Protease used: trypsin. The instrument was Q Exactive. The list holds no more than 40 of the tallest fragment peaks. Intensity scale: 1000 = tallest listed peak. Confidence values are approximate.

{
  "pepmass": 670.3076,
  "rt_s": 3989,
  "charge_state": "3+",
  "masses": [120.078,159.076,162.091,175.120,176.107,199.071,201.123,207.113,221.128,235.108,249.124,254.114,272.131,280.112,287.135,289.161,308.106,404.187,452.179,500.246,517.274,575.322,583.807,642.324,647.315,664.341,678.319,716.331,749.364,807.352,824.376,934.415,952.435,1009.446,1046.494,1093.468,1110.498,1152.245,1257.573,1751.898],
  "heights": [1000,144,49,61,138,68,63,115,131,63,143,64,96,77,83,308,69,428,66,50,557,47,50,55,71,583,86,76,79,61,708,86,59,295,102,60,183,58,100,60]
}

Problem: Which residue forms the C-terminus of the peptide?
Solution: Asparagine [N].

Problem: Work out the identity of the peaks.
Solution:
ion	m/z
internal TG	159.076
internal TV	201.123
a2	207.113
internal FT-CO	221.128
b2	235.108
internal FT	249.124
y2-NH3	272.131
internal C[Carbamidomethyl]F-CO	280.112
internal TGQ	287.135
y2	289.161
internal C[Carbamidomethyl]F	308.106
y3	404.187
y4-NH3	500.246
y4	517.274
y5-NH3	647.315
y5	664.341
y6-NH3	807.352
y6	824.376
y7-H2O	934.415
y7	952.435
y8	1009.446
y9-NH3	1093.468
y9	1110.498
y10	1257.573

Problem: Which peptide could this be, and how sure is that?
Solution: FSESTTVFTGQC[Carbamidomethyl]FIDRN
Probability: 99%

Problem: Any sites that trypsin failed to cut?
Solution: The enzyme failed to cut after R16, giving a count of 1.